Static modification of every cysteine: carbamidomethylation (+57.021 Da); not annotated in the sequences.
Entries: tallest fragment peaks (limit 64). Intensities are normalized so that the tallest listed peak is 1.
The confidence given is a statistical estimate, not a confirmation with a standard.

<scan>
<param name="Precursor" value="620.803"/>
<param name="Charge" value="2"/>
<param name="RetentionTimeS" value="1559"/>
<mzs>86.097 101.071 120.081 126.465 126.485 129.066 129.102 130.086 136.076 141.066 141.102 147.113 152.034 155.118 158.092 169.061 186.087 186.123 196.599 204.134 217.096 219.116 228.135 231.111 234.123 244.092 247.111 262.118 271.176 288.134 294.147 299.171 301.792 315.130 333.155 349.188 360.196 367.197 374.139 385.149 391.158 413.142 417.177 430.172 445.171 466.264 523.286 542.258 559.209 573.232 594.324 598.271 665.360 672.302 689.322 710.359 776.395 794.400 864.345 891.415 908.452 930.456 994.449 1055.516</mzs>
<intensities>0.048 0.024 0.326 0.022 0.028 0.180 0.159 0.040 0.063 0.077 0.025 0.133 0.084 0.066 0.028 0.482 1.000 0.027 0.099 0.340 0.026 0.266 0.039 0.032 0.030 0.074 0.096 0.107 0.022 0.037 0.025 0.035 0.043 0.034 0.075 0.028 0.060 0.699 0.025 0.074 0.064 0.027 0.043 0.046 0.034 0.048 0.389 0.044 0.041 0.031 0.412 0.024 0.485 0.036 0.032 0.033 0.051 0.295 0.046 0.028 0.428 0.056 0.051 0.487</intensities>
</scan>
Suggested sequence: GQFNEAAGVYGK [0.99]
Molecular formula: C55H81N15O18 | Share of listed intensity explained: 81% | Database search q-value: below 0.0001 | From protein: Pep3/Vps18/deep orange domain-containing protein (SMACR_05357, A0A8S8ZDY3) | Location: 444-455 | Organism: Sordaria macrospora | Precursor neutral mass: 1239.591 Da | Order not shown by the fragments: G1-Q2
Annotated peaks: 147.11: y1, 204.13: y2, 367.20: y3, 466.26: y4, 523.29: y5, 594.32: y6, 665.36: y7, 794.40: y8, 908.45: y9, 1055.52: y10, 186.09: b2, 333.16: b3, 129.10: y1-H2O, 130.09: y1-NH3, 186.12: y2-H2O, 349.19: y3-H2O, 776.40: y8-H2O, 891.42: y9-NH3, 169.06: b2-NH3, 430.17: b4-NH3, 559.21: b5-NH3, 158.09: a2, 129.07: AG internal, 228.14: AGV internal, 234.12: FN-CO internal, 244.09: NE internal, 262.12: FN internal, 299.17: AAGV internal, 315.13: NEA internal, 391.16: FNE internal, 101.07: immonium Q, 120.08: immonium F, 136.08: immonium Y

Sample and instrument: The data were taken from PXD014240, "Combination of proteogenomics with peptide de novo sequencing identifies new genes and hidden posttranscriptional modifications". Organism(s): Sordaria macrospora. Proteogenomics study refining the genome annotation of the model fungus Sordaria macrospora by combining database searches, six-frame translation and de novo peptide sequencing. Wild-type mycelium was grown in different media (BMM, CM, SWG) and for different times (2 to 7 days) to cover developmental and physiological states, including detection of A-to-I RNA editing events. Experimental condition: strain: R19027 (wild type); genotype: wild type; genome: PRJNA391581; material: mycelium; time: 7 days; medium: BMM liquid medium; method: trypsin digestion, pH 8. The protein sample was treated with trypsin for digestion.